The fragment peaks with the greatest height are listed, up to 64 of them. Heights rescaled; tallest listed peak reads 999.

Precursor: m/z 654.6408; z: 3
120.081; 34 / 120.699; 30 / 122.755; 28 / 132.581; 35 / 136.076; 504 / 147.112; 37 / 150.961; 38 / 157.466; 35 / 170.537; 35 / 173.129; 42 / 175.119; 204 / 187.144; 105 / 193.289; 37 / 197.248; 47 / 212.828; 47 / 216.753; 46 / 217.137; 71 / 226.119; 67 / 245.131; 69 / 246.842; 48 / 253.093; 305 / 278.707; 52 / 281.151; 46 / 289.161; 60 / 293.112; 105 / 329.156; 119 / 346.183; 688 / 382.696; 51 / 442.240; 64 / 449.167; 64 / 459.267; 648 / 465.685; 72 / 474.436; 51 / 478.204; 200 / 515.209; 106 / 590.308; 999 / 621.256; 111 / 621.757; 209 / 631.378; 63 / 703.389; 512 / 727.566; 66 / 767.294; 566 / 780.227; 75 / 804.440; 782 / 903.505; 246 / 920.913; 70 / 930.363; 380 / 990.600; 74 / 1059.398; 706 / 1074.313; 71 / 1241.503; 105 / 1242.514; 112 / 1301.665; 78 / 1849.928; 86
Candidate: HDPQSSDYEVTLMIGNR (confidence 99%)
Theoretical neutral mass: 1960.8949 Da | Matched intensity: 82% | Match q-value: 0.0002 | Stretches of unproven order: H1-D2, P3-Q4, S5-D7
What each peak is:
120.081; 34 ? / 120.699; 30 ? / 122.755; 28 ? / 132.581; 35 ? / 136.076; 504 imm(Y) / 147.112; 37 ? / 150.961; 38 ? / 157.466; 35 ? / 170.537; 35 ? / 173.129; 42 ? / 175.119; 204 y1 / 187.144; 105 ? / 193.289; 37 ? / 197.248; 47 ? / 212.828; 47 ? / 216.753; 46 ? / 217.137; 71 internal LM-CO / 226.119; 67 internal PQ / 245.131; 69 internal LM / 246.842; 48 ? / 253.093; 305 b2 / 278.707; 52 ? / 281.151; 46 ? / 289.161; 60 y2 / 293.112; 105 internal YE / 329.156; 119 y3-NH3 / 346.183; 688 y3 / 382.696; 51 ? / 442.240; 64 y4-NH3 / 449.167; 64 ? / 459.267; 648 y4 / 465.685; 72 b8++ / 474.436; 51 ? / 478.204; 200 b4 / 515.209; 106 internal PQSSD / 590.308; 999 y5 / 621.256; 111 b11-H2O++ / 621.757; 209 ? / 631.378; 63 ? / 703.389; 512 y6 / 727.566; 66 ? / 767.294; 566 b7 / 780.227; 75 ? / 804.440; 782 y7 / 903.505; 246 y8 / 920.913; 70 ? / 930.363; 380 b8 / 990.600; 74 ? / 1059.398; 706 b9 / 1074.313; 71 ? / 1241.503; 105 b11-H2O / 1242.514; 112 b11-H2O isotope / 1301.665; 78 ? / 1849.928; 86 ?

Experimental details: Organism of origin: Candidatus Thiodictyon syntrophicum str. Cad16. Experimental condition: strain: Cad16T; genome: GCA_002813775.1; material: cells from in situ dialysis bag culture; medium: autotrophic Pfennig's medium II; setting: Lake Cadagno chemocline, in situ. Proteolysis: trypsin. The instrument in this experiment was Q Exactive; ions were fragmented by HCD.